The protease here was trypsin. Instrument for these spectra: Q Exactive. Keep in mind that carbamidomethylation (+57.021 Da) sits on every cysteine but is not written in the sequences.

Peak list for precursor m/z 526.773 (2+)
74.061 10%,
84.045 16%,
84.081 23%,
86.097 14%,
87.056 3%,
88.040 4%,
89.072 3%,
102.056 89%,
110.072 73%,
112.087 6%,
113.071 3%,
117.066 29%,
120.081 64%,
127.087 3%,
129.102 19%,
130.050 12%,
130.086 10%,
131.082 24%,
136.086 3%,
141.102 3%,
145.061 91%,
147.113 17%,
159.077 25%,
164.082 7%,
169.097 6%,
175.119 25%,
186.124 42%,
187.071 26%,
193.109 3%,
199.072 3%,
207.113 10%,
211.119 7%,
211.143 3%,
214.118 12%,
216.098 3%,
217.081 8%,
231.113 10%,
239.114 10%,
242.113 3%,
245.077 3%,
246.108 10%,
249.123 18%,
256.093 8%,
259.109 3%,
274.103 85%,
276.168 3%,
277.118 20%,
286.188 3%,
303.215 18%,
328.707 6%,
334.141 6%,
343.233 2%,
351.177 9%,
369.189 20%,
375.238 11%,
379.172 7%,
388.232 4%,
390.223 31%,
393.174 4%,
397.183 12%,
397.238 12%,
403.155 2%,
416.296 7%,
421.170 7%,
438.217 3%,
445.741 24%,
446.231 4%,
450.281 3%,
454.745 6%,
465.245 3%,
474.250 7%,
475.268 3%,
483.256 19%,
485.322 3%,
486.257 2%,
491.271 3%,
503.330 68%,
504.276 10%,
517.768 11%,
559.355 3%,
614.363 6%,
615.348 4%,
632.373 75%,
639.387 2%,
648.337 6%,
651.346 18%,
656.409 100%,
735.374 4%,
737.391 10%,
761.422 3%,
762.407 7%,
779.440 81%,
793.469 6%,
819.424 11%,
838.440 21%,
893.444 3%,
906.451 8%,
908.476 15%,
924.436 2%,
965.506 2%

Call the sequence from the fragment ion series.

The 2+ precursor at m/z 526.773 corresponds to a neutral mass of 1051.531 Da.

Take water plus a proton (19.018) as the start and read the y series from the C-terminus:
y1 147.113: +128.095 = K
y2 303.215: +156.102 = R
y3 416.296: +113.081 = L/I
y4 503.330: +87.034 = S
y5 632.373: +129.043 = E
y6 779.440: +147.067 = F
y7 908.476: +129.036 = E
y8 965.506: +57.030 = G
Gap from the last y ion to MH+: 87.03 = S

Starting from a proton (1.007), the b series reads from the N-terminus:
b2 145.061: +144.054 = perhaps G + S (order unknown)
b3 274.103: +129.042 = E
b4 421.170: +147.067 = F

The spectrum matches SGEFESIRK, whose calculated mass is 1051.530 Da. Note that the steps do not separate L from I.

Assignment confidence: secure
Matched peaks:
84.045 → imm E-H2O
84.081 → imm K-NH3
86.097 → imm L/I
102.056 → imm E
112.087 → imm R-NH3
117.066 → a(2)
120.081 → imm F
129.102 → y(1)-H2O
130.086 → y(1)-NH3
145.061 → b(2)
147.113 → y(1)
159.077 → internal GE-CO
187.071 → internal GE
199.072 → internal ES-H2O
217.081 → internal ES
246.108 → a(3)
249.123 → internal EF-CO
256.093 → b(3)-H2O
259.109 → internal EF-H2O
274.103 → b(3)
277.118 → internal EF
286.188 → y(2)-NH3
303.215 → y(2)
334.141 → internal GEF
390.223 → y(6)²⁺
393.174 → a(4)
416.296 → y(3)
421.170 → b(4)
445.741 → y(7)-H2O²⁺
446.231 → y(7)-NH3²⁺
454.745 → y(7)²⁺
474.250 → y(8)-H2O²⁺
483.256 → y(8)²⁺
485.322 → y(4)-H2O
503.330 → y(4)
517.768 → precursor-H2O²⁺
614.363 → y(5)-H2O
615.348 → y(5)-NH3
632.373 → y(5)
762.407 → y(6)-NH3
779.440 → y(6)
908.476 → y(7)
965.506 → y(8)